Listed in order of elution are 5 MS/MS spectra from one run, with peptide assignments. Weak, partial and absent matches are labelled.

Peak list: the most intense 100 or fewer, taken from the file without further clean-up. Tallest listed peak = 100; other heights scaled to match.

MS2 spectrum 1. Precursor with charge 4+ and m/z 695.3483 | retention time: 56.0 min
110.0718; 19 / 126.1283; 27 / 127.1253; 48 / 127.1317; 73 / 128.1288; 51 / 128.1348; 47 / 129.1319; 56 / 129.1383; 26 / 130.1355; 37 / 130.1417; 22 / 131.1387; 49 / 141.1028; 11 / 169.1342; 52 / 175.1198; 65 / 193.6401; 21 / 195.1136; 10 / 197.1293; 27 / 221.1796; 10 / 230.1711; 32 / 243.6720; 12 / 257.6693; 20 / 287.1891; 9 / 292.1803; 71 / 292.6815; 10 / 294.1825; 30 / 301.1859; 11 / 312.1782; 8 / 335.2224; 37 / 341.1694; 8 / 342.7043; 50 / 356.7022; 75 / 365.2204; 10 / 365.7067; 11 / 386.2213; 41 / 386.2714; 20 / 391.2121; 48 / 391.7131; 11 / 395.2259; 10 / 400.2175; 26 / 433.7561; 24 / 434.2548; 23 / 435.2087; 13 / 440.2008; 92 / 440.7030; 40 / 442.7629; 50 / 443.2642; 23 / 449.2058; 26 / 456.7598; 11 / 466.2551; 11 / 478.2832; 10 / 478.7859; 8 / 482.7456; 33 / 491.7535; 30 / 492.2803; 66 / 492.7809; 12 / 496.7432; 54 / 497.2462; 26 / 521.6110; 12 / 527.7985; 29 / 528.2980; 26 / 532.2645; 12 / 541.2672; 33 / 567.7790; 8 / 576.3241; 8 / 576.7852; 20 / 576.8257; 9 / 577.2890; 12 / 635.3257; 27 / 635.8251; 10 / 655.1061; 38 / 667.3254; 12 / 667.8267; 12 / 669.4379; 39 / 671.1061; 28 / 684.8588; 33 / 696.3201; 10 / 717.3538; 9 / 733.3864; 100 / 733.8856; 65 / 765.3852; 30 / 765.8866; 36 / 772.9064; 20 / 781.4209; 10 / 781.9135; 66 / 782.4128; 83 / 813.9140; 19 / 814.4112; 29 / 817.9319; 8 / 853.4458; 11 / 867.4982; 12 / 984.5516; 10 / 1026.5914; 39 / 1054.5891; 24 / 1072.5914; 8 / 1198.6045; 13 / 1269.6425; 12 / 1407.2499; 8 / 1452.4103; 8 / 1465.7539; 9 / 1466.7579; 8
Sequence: [TMT6plex]-RQS[Phospho]ESIAAPPVASEDM[Oxidation]DK[TMT6plex]HR
Certainty: very strong
Fragment annotation: 175.1198 y1 | 312.1782 y2 | 669.4379 y3 | 335.2224 y3²⁺ | 466.2551 y5²⁺ | 667.3254 y9²⁺ | 765.3852 y11²⁺ | 813.9140 y12²⁺ | 386.2714 b1 | 193.6401 b1²⁺ | 257.6693 b2²⁺ | 341.1694 b3²⁺ | 449.2058 b5²⁺ | 541.2672 b7²⁺ | 576.7852 b8²⁺ | 867.4982 y5-CH4SO | 434.2548 y5-CH4SO²⁺ | 1198.6045 y8-CH4SO | 1269.6425 y9-CH4SO | 635.3257 y9-CH4SO²⁺ | 733.3864 y11-CH4SO²⁺ | 781.9135 y12-CH4SO²⁺ | 292.1803 b3-H3PO4²⁺ | 356.7022 b4-H3PO4²⁺ | 400.2175 b5-H3PO4²⁺ | 440.2008 b5-H2O²⁺ | 456.7598 b6-H3PO4²⁺ | 496.7432 b6-H2O²⁺ | 492.2803 b7-H3PO4²⁺ | 532.2645 b7-H2O²⁺ | 1054.5891 b8-H3PO4 | 527.7985 b8-H3PO4²⁺ | 567.7790 b8-H2O²⁺ | 576.3241 b9-H3PO4²⁺ | 169.1342 internal-PV-CO | 195.1136 internal-PP | 197.1293 internal-PV | 294.1825 internal-PPV | 365.2204 internal-APPV | 110.0718 imm(H) | 230.1711 cleaved tag | 126.1283 reporter ion | 127.1253 reporter ion | 127.1317 reporter ion | 128.1288 reporter ion | 128.1348 reporter ion | 129.1319 reporter ion | 129.1383 reporter ion | 130.1355 reporter ion | 130.1417 reporter ion | 131.1387 reporter ion | 292.6815 b3-H3PO4²⁺+i | 440.7030 b5-H2O²⁺+i | 492.7809 b7-H3PO4²⁺+i | 497.2462 b6-H2O²⁺+i | 528.2980 b8-H3PO4²⁺+i | 576.8257 b9-H3PO4²⁺+i | 577.2890 b8²⁺+i | 635.8251 y9-CH4SO²⁺+i | 667.8267 y9²⁺+i | 733.8856 y11-CH4SO²⁺+i | 765.8866 y11²⁺+i | 782.4128 y12-CH4SO²⁺+i | 814.4112 y12²⁺+i

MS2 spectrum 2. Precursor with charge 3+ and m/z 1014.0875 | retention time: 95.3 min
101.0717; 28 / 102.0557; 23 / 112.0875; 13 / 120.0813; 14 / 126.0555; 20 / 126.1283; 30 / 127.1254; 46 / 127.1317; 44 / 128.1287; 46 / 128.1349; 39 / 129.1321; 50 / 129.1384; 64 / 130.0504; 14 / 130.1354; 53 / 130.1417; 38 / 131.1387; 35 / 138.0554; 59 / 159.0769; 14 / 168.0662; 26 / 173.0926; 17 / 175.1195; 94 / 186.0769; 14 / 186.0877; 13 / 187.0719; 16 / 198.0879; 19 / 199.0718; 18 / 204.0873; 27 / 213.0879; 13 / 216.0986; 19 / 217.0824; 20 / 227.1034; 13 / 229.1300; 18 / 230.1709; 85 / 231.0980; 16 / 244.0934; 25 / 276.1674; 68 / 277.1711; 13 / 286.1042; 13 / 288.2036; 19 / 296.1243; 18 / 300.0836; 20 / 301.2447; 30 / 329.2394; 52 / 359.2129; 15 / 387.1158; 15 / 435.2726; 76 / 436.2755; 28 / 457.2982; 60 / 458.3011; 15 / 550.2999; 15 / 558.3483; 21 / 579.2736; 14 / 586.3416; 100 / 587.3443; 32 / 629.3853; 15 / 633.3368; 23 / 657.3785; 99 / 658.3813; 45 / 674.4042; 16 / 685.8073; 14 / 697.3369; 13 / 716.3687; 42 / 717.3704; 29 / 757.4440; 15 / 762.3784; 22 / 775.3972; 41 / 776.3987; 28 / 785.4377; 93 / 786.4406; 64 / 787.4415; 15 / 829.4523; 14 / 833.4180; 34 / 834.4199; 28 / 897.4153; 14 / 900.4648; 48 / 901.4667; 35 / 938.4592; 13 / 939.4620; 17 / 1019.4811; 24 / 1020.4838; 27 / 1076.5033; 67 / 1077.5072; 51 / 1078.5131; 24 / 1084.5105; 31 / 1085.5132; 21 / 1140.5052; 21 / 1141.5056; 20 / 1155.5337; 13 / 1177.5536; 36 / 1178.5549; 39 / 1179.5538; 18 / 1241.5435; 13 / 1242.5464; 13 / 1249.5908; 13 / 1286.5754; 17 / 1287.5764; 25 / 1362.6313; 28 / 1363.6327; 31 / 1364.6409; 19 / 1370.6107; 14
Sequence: [TMT6plex]-VQEAQDS[Phospho]DSDTEGGATGGEAEM[Oxidation]DFLR
Certainty: moderate
Other contenders: [TMT6plex]-VQEAQDSDS[Phospho]DTEGGATGGEAEM[Oxidation]DFLR (very weak)
These differ only in where the modification sits.
Fragment annotation (first sequence): 175.1195 y1 | 288.2036 y2 | 435.2726 y3 | 550.2999 y4 | 697.3369 y5 | 897.4153 y7 | 1140.5052 y10 | 1241.5435 y11 | 329.2394 b1 | 457.2982 b2 | 586.3416 b3 | 657.3785 b4 | 785.4377 b5 | 900.4648 b6 | 633.3368 y5-CH4SO | 762.3784 y6-CH4SO | 833.4180 y7-CH4SO | 1019.4811 y9-CH4SO | 1076.5033 y10-CH4SO | 1177.5536 y11-CH4SO | 1362.6313 y14-CH4SO | 1084.5105 b8-H3PO4 | 1286.5754 b10-H3PO4 | 301.2447 a1 | 558.3483 a3 | 629.3853 a4 | 757.4440 a5 | 186.0877 internal-GGA | 198.0879 internal-TGG-H2O | 216.0986 internal-TGG | 244.0934 internal-EGG | 101.0717 imm(Q) | 102.0557 imm(E) | 112.0875 imm(R-NH3) | 120.0813 imm(F) | 230.1709 cleaved tag | 126.1283 reporter ion | 127.1254 reporter ion | 127.1317 reporter ion | 128.1287 reporter ion | 128.1349 reporter ion | 129.1321 reporter ion | 129.1384 reporter ion | 130.1354 reporter ion | 130.1417 reporter ion | 131.1387 reporter ion | 436.2755 y3+i | 458.3011 b2+i | 587.3443 b3+i | 658.3813 b4+i | 786.4406 b5+i | 787.4415 b5+2i | 834.4199 y7-CH4SO+i | 901.4667 b6+i | 1020.4838 y9-CH4SO+i | 1077.5072 y10-CH4SO+i | 1078.5131 y10-CH4SO+2i | 1085.5132 b8-H3PO4+i | 1141.5056 y10+i | 1178.5549 y11-CH4SO+i | 1179.5538 y11-CH4SO+2i | 1242.5464 y11+i | 1287.5764 b10-H3PO4+i | 1363.6327 y14-CH4SO+i | 1364.6409 y14-CH4SO+2i

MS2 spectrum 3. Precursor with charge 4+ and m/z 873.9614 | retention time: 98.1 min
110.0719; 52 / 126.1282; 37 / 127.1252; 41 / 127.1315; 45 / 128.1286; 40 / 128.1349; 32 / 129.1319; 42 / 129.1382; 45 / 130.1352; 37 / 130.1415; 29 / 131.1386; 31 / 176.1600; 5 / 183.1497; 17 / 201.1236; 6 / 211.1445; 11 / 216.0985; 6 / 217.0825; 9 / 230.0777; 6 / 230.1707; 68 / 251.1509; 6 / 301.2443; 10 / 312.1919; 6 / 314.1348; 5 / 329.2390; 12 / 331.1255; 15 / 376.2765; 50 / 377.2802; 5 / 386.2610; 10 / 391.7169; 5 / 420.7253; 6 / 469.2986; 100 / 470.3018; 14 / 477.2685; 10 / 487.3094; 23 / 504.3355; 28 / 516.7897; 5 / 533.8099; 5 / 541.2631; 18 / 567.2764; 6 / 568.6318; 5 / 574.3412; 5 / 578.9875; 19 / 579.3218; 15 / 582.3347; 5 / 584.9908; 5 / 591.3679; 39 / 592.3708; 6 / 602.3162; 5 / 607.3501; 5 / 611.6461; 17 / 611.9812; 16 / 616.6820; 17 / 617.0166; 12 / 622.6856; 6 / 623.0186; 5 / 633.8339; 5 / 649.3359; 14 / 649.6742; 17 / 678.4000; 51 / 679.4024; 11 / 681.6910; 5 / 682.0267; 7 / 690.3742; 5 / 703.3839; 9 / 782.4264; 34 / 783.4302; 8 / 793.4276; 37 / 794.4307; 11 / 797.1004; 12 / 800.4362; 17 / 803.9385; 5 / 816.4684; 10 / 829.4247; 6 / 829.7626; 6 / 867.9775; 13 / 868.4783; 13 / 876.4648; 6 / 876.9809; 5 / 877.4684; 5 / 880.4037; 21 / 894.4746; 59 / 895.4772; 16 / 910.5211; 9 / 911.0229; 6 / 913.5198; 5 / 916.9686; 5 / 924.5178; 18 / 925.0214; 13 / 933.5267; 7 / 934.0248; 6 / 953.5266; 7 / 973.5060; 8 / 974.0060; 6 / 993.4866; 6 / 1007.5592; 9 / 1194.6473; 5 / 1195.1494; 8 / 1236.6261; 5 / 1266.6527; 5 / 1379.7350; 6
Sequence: [TMT6plex]-VGT[Phospho]PTDIHSEK[TMT6plex]ELPITNDITDSSQK[TMT6plex]
Certainty: very strong
Fragment annotation: 376.2765 y1 | 504.3355 y2 | 591.3679 y3 | 678.4000 y4 | 793.4276 y5 | 894.4746 y6 | 1007.5592 y7 | 1236.6261 y9 | 329.2390 b1 | 386.2610 b2 | 567.2764 b3 | 880.4037 b6 | 993.4866 b7 | 568.6318 b11³⁺ | 916.9686 b12²⁺ | 611.6461 b12³⁺ | 973.5060 b13²⁺ | 649.3359 b13³⁺ | 681.6910 b14³⁺ | 829.4247 b18³⁺ | 487.3094 y2-NH3 | 574.3412 y3-NH3 | 876.4648 y6-H2O | 469.2986 b3-H3PO4 | 782.4264 b6-H3PO4 | 516.7897 b8-H3PO4²⁺ | 867.9775 b12-H3PO4²⁺ | 924.5178 b13-H3PO4²⁺ | 1194.6473 b18-H3PO4²⁺ | 301.2443 a1 | 183.1497 internal-LP-CO | 211.1445 internal-LP | 216.0985 internal-TN | 217.0825 internal-TD | 230.0777 internal-ND | 251.1509 internal-IH | 312.1919 internal-PIT | 314.1348 internal-PTD | 331.1255 internal-TND | 541.2631 internal-PITND | 703.3839 internal-SEK[TMT6plex]E | 110.0719 imm(H) | 230.1707 cleaved tag | 126.1282 reporter ion | 127.1252 reporter ion | 127.1315 reporter ion | 128.1286 reporter ion | 128.1349 reporter ion | 129.1319 reporter ion | 129.1382 reporter ion | 130.1352 reporter ion | 130.1415 reporter ion | 131.1386 reporter ion | 377.2802 y1+i | 470.3018 b3-H3PO4+i | 592.3708 y3+i | 611.9812 b12³⁺+i | 649.6742 b13³⁺+i | 679.4024 y4+i | 682.0267 b14³⁺+i | 783.4302 b6-H3PO4+i | 794.4307 y5+i | 829.7626 b18³⁺+i | 868.4783 b12-H3PO4²⁺+i | 877.4684 y6-H2O+i | 895.4772 y6+i | 925.0214 b13-H3PO4²⁺+i | 974.0060 b13²⁺+i | 1195.1494 b18-H3PO4²⁺+i

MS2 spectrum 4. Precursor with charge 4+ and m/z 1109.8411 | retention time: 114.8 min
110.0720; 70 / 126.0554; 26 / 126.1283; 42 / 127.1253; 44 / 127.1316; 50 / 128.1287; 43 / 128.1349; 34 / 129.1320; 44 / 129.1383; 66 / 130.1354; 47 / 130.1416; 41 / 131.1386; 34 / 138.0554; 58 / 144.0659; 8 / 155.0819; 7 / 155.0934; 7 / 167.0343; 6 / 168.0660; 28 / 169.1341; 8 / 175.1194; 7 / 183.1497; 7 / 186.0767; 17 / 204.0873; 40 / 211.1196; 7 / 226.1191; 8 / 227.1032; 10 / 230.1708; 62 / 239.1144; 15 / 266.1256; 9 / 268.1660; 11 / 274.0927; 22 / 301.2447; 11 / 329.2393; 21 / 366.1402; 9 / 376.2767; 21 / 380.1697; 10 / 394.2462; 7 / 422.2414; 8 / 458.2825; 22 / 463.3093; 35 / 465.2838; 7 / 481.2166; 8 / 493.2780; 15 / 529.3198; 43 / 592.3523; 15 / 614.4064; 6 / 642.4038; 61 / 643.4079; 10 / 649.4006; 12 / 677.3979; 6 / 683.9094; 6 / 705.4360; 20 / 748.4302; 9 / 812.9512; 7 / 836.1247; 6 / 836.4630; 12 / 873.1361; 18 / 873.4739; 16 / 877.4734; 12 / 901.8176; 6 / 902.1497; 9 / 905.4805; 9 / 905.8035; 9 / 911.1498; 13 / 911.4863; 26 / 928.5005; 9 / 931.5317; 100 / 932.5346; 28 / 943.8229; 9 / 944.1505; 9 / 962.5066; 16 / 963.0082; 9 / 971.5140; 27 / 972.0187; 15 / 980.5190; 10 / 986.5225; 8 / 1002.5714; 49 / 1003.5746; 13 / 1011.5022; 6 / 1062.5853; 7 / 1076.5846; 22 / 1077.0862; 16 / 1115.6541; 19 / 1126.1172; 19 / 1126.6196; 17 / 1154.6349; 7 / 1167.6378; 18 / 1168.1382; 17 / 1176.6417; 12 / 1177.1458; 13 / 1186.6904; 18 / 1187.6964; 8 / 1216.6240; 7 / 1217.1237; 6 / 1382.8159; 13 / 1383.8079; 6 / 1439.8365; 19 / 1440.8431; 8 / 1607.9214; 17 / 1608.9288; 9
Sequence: [TMT6plex]-VEAIPNSK[TMT6plex]S[Phospho]EEETSPLVTHQNPAGPVAIAPELESK[TMT6plex]
Certainty: moderate
Other contenders: [TMT6plex]-VEAIPNS[Phospho]K[TMT6plex]SEEETSPLVTHQNPAGPVAIAPELESK[TMT6plex] (very weak)
These differ only in where the modification sits.
Fragment annotation (first sequence): 376.2767 y1 | 463.3093 y2 | 592.3523 y3 | 705.4360 y4 | 931.5317 y6 | 1002.5714 y7 | 1115.6541 y8 | 1186.6904 y9 | 1382.8159 y11 | 1439.8365 y12 | 1607.9214 y14 | 329.2393 b1 | 458.2825 b2 | 529.3198 b3 | 642.4038 b4 | 649.4006 b8²⁺ | 905.8035 b20³⁺ | 493.2780 y7-NH3²⁺ | 683.9094 b9-H3PO4²⁺ | 748.4302 b10-H3PO4²⁺ | 812.9512 b11-H3PO4²⁺ | 877.4734 b12-H3PO4²⁺ | 971.5140 b14-H3PO4²⁺ | 1011.5022 b14-H2O²⁺ | 1076.5846 b16-H3PO4²⁺ | 1126.1172 b17-H3PO4²⁺ | 1176.6417 b18-H3PO4²⁺ | 1216.6240 b18-H2O²⁺ | 301.2447 a1 | 614.4064 a4 | 155.0819 internal-GP | 211.1196 internal-TH-CO | 226.1191 internal-PAG | 227.1032 internal-PE | 239.1144 internal-TH | 266.1256 internal-HQ | 268.1660 internal-PVA | 380.1697 internal-HQN | 422.2414 internal-PAGPV | 481.2166 internal-THQN | 110.0720 imm(H) | 230.1708 cleaved tag | 126.1283 reporter ion | 127.1253 reporter ion | 127.1316 reporter ion | 128.1287 reporter ion | 128.1349 reporter ion | 129.1320 reporter ion | 129.1383 reporter ion | 130.1354 reporter ion | 130.1416 reporter ion | 131.1386 reporter ion | 643.4079 b4+i | 932.5346 y6+i | 972.0187 b14-H3PO4²⁺+i | 1003.5746 y7+i | 1077.0862 b16-H3PO4²⁺+i | 1126.6196 b17-H3PO4²⁺+i | 1177.1458 b18-H3PO4²⁺+i | 1187.6964 y9+i | 1217.1237 b18-H2O²⁺+i | 1383.8079 y11+i | 1440.8431 y12+i | 1608.9288 y14+i

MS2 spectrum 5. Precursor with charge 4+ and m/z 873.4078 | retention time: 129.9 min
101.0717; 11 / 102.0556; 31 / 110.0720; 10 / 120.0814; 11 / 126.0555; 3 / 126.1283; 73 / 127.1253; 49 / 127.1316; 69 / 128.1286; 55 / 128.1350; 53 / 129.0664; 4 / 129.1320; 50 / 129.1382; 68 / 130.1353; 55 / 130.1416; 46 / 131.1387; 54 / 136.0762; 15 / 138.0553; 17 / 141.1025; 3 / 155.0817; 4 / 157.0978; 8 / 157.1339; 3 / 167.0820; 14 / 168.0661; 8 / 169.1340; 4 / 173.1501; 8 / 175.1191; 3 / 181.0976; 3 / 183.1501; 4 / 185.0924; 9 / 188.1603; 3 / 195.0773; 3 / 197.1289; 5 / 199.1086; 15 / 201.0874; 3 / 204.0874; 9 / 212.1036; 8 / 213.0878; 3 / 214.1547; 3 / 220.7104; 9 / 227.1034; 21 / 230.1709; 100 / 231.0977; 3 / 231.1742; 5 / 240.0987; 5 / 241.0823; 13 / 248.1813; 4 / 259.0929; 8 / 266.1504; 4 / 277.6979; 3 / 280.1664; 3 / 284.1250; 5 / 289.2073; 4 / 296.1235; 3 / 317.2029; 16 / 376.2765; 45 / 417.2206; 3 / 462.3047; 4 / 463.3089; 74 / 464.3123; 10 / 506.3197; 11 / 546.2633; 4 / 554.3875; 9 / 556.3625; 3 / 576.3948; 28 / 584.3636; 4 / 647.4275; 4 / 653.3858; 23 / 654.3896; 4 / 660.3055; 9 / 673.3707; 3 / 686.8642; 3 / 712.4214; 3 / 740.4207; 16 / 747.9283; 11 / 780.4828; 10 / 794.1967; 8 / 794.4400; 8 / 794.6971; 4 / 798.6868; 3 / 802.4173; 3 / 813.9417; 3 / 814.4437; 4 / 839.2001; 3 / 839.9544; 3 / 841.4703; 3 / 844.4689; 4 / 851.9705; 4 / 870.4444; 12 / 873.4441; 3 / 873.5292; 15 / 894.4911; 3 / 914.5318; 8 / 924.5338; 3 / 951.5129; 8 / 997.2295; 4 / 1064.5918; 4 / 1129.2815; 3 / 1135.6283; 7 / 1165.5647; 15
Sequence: [TMT6plex]-YIFSPGGLSES[Phospho]PGQLEQQPES[Phospho]PLNENQR
Certainty: moderate
Other contenders: [TMT6plex]-YIFSPGGLS[Phospho]ESPGQLEQQPES[Phospho]PLNENQR (very weak)
These differ only in where the modification sits.
Fragment annotation (first sequence): 175.1191 y1 | 417.2206 y3 | 546.2633 y4 | 660.3055 y5 | 870.4444 y7 | 506.3197 b2 | 653.3858 b3 | 740.4207 b4 | 894.4911 b6 | 951.5129 b7 | 1064.5918 b8 | 1165.5647 y10-H3PO4 | 712.4214 a4 | 101.0717 imm(Q) | 102.0556 imm(E) | 120.0814 imm(F) | 136.0762 imm(Y) | 230.1709 cleaved tag | 126.1283 reporter ion | 127.1253 reporter ion | 127.1316 reporter ion | 128.1286 reporter ion | 128.1350 reporter ion | 129.1320 reporter ion | 129.1382 reporter ion | 130.1353 reporter ion | 130.1416 reporter ion | 131.1387 reporter ion | 231.1742 cleaved tag+i | 654.3896 b3+i

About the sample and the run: The material is from Mus musculus. Phosphoproteomics of mouse models of neurodegeneration (CK-p25, 5XFAD, Tau P301S) in hippocampus and cortex, compared with wild-type or control mice. TMT-multiplexed peptides were enriched for phosphotyrosine, MAPK/CDK substrate motifs or global phosphopeptides. The sample: method: TMT labelled, phosphopeptide enrichment, LC-MS/MS. Cleavage enzyme: trypsin. These are HCD spectra.